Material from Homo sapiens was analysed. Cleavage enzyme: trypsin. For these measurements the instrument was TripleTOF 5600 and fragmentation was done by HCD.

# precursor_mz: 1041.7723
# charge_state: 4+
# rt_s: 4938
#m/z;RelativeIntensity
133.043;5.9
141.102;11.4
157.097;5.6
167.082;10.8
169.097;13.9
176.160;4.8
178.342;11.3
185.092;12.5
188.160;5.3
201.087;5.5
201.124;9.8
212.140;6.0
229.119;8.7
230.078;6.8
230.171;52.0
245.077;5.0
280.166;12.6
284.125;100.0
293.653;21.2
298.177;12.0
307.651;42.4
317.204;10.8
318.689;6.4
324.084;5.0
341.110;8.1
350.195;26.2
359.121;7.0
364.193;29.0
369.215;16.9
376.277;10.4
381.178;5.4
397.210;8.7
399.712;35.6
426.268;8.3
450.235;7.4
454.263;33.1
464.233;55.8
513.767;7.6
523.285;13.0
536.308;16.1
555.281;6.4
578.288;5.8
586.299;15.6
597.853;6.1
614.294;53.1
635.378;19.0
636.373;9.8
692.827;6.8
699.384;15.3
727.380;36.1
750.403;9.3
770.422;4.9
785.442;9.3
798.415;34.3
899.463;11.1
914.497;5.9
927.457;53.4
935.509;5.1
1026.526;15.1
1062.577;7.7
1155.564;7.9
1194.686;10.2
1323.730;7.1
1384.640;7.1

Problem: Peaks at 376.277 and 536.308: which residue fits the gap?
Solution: The gap amounts to 160.031; the matching residue is cysteine (C) with carbamidomethylation at residue mass 160.031.

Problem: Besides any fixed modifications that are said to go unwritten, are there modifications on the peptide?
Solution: Yes. Modification entry: a TMT 6/10/11-plex tag on the N-terminus, carbamidomethylation on C3, a TMT 6/10/11-plex tag on K27, carbamidomethylation on C30 and a TMT 6/10/11-plex tag on K31.

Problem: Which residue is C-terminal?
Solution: K, lysine.

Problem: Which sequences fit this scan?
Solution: [TMT6plex]-SHC[Carbamidomethyl]IAEVENDEMPADLPSLAADFVESK[TMT6plex]DVC[Carbamidomethyl]K[TMT6plex] (prob. 0.99)

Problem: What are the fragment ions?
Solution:
mz,ion
284.13,internal PAD
464.23,b6++
927.46,b6+
614.29,b3+
230.17,cleaved tag
307.65,b3++
727.38,b4+
399.71,b5++
798.42,b5+
454.26,b2+
364.19,b4++
635.38,y3+
369.22,internal PSLA
536.31,y2+
586.30,a3+
699.38,a4+
1026.53,b7+
169.10,internal PA
280.17,internal LPS-H2O
185.09,internal PS
298.18,internal LPS
141.10,internal PA-CO
899.46,a6+
317.20,b1+
167.08,internal PS-H2O
376.28,y1+
1194.69,y6+
201.12,internal SL
750.40,y4+
785.44,y9++
229.12,internal EV
397.21,internal PADL
426.27,a2+
341.11,internal END-H2O
1155.56,b8+
1062.58,y15++
513.77,b7++
1384.64,b10+
1323.73,y7+
359.12,internal END
692.83,b10++
230.08,internal ND
555.28,internal PSLAAD
597.85,y6++
133.04,imm C(cam)
578.29,b8++
157.10,internal PS-CO
201.09,internal AE
245.08,internal DE
770.42,a5+

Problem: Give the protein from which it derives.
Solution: Albumin (ALB, P02768), residues 311 to 341.

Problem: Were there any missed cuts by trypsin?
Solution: The count is 1, after K27.

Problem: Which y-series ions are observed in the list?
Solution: y1, y2, y3, y4, y6, y7, y9 and y15.

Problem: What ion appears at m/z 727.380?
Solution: Ion: b4+. m/z: 727.380. Corresponds to the first 4 residues (SHCI), charge 1+.